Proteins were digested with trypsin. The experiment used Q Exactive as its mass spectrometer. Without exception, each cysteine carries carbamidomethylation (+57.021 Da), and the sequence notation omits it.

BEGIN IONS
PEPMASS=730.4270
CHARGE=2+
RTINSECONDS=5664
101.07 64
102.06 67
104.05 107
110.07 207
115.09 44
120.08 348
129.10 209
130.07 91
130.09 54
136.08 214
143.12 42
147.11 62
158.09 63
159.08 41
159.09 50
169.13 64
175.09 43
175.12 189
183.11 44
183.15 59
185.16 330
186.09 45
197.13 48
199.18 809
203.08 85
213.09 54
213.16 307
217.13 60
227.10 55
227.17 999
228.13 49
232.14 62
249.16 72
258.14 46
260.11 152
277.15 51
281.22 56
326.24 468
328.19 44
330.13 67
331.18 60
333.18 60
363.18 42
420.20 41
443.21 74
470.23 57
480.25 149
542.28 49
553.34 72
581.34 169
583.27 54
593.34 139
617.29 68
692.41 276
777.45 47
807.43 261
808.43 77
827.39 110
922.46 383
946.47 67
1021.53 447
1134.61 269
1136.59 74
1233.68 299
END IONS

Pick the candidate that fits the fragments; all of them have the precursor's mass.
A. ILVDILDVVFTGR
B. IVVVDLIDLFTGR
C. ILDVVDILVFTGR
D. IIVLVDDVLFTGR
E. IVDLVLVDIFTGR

The answer is D. b and y ions that find a matching peak: 8 for A, 6 for B, 7 for C, 13 for D and 8 for E.

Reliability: 99%
Annotated peaks:
y1: 175.12
y2: 232.14
y3: 333.18
y4: 480.25
y5: 593.34
y6: 692.41
y7: 807.43
y8: 922.46
y9: 1021.53
y10: 1134.61
y11: 1233.68
b2: 227.17
b3: 326.24
y1-NH3: 158.09
a2: 199.18
internal TG: 159.08
internal IV-CO: 185.16
internal IV: 213.16
internal LVD: 328.19
internal VDD: 330.13
internal LVDD: 443.21
imm F: 120.08